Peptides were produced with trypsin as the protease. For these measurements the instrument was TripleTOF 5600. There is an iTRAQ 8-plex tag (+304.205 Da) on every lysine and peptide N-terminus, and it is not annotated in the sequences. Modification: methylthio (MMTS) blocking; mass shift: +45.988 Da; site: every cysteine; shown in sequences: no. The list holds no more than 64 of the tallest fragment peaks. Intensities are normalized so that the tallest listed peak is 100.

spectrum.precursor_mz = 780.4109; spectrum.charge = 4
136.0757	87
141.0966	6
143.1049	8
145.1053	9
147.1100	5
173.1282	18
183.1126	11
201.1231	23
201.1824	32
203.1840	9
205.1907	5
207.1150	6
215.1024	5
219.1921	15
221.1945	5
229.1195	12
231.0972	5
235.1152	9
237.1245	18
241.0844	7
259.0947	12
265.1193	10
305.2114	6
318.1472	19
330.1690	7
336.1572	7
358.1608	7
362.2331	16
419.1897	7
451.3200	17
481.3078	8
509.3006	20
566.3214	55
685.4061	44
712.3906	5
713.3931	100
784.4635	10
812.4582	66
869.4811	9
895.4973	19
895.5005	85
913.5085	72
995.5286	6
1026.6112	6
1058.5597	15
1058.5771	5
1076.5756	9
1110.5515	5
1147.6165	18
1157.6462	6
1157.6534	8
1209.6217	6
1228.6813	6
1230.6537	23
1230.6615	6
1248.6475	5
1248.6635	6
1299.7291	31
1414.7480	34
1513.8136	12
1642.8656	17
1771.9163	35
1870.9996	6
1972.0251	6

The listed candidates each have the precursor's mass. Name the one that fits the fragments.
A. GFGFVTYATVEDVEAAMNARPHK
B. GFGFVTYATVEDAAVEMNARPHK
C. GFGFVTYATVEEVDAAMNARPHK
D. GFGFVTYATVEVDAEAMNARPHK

Chosen: C (GFGFVTYATVEEVDAAMNARPHK). The b and y ions that match come to 18 for A, 16 for B, 20 for C and 17 for D.

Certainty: confident, 99%
Peak assignments: y1 = 451.32, y6 = 1026.61, y7 = 1157.65, y8 = 1228.68, y9 = 1299.73, y10 = 1414.75, y11 = 1513.81, y12 = 1642.87, y13 = 1771.92, y14 = 1871.00, y15 = 1972.03, b1 = 362.23, b2 = 509.30, b3 = 566.32, b4 = 713.39, b5 = 812.46, b6 = 913.51, b7 = 1076.58, b8 = 1147.62, b9 = 1248.66, b6-H2O = 895.50, b7-H2O = 1058.56, b9-H2O = 1230.65, a2 = 481.31, a5 = 784.46, int(VT-CO) = 173.13, int(VT-H2O) = 183.11, int(VT) = 201.12, int(VD) = 215.10, int(VE) = 229.12, int(EE-CO) = 231.10, int(TY-CO) = 237.12, int(EE-H2O) = 241.08, int(EE) = 259.09, int(TY) = 265.12, int(TYA-H2O) = 318.15, int(TVE) = 330.17, int(TYA) = 336.16, int(VEE) = 358.16, imm Y = 136.08, intact tag = 305.21